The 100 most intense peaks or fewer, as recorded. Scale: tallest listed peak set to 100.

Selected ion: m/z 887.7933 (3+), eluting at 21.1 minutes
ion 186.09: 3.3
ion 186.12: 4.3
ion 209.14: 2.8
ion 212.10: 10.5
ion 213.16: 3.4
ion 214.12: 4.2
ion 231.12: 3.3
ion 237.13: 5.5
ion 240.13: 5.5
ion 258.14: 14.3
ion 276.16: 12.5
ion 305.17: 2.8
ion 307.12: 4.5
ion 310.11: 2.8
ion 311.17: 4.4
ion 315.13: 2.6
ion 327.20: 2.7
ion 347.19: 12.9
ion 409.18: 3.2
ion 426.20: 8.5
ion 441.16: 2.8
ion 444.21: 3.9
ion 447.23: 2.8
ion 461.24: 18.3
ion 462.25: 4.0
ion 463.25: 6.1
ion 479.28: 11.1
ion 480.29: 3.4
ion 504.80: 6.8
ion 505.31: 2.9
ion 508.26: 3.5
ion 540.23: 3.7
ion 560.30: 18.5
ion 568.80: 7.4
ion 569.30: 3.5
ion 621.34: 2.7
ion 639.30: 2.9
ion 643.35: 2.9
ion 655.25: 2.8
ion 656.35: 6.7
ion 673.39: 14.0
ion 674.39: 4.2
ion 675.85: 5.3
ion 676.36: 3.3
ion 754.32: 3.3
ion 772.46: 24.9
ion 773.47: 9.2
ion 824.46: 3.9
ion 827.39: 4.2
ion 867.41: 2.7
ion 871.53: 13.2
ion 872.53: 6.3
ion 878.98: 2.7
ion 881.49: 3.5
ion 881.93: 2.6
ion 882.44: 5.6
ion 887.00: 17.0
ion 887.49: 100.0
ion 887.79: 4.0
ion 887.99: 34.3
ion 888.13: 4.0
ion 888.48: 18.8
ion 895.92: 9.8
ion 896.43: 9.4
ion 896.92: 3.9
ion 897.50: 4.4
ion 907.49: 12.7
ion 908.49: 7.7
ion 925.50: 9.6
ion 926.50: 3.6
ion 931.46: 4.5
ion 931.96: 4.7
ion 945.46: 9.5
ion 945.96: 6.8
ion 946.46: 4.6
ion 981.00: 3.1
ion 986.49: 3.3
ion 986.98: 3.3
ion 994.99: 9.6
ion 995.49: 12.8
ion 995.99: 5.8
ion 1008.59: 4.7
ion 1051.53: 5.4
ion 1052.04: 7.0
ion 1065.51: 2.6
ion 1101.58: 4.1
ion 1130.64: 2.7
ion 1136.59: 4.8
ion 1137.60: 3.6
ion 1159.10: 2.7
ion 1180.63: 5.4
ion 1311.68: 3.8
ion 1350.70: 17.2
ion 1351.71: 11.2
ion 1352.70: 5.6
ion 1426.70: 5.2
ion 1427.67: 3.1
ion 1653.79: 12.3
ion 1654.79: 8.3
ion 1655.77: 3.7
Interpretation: GKHRPTFTPNVDMGDHVVIVNAEK (firm)
PTMs: none
Calculated monoisotopic mass: 2660.3493 Da
Mass error: +3.3 ppm
Source protein: Large ribosomal subunit protein uL13 (rplM, A0A0K2GC42)
Species: Nitrospira moscoviensis
Precursor neutral mass: 2660.358 Da
Order not shown by the fragments: G1-K2, H3-R4, P5-F7, P9-N10, G14-D15, E23-K24
Explained peaks: internal NA 186.09, b(2) 186.12, internal HV-CO 209.14, internal PN 212.10, internal VI 213.16, internal NV 214.12, y(4)(2+) 231.12, internal HV 237.13, y(2)-H2O 258.14, y(2) 276.16, b(3)-H2O 305.17, internal GDH 310.11, internal PNV 311.17, internal NAE 315.13, internal IVN 327.20, y(3) 347.19, internal PNVD 426.20, internal MGDH 441.16, y(4)-NH3 444.21, internal PTFT 447.23, y(4) 461.24, b(8)(2+) 463.25, b(4) 479.28, b(4) 13C 480.29, y(9)(2+) 504.80, y(5) 560.30, b(10)(2+) 568.80, b(10)(2+) 13C 569.30, y(12)(2+) 656.35, y(6) 673.39, y(6) 13C 674.39, b(12)(2+) 675.85, b(12)(2+) 13C 676.36, y(7) 772.46, b(7) 824.46, b(15)(2+) 827.39, y(8) 871.53, y(8) 13C 872.53, prec(3+) 887.79, b(16)(2+) 895.92, b(16)(2+) 13C 896.43, b(16)(2+) 13C2 896.92, a(8) 897.50, b(8)-H2O 907.49, b(8)-H2O 13C 908.49, b(8) 925.50, b(8) 13C 926.50, b(17)(2+) 945.46, b(17)(2+) 13C 945.96, b(17)(2+) 13C2 946.46, b(18)-NH3(2+) 986.49, b(18)(2+) 994.99, b(18)(2+) 13C 995.49, b(18)(2+) 13C2 995.99, y(9) 1008.59, b(19)(2+) 1051.53, b(19)(2+) 13C 1052.04, b(10) 1136.59, b(10) 13C 1137.60, y(11) 1180.63, y(12) 1311.68, b(12) 1350.70, b(12) 13C 1351.71, b(12) 13C2 1352.70, y(13) 1426.70, b(15) 1653.79, b(15) 13C 1654.79

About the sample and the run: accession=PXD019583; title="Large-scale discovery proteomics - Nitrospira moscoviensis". The analysed material came from Nitrospira moscoviensis. The protease here was trypsin. Instrument of acquisition: Q Exactive.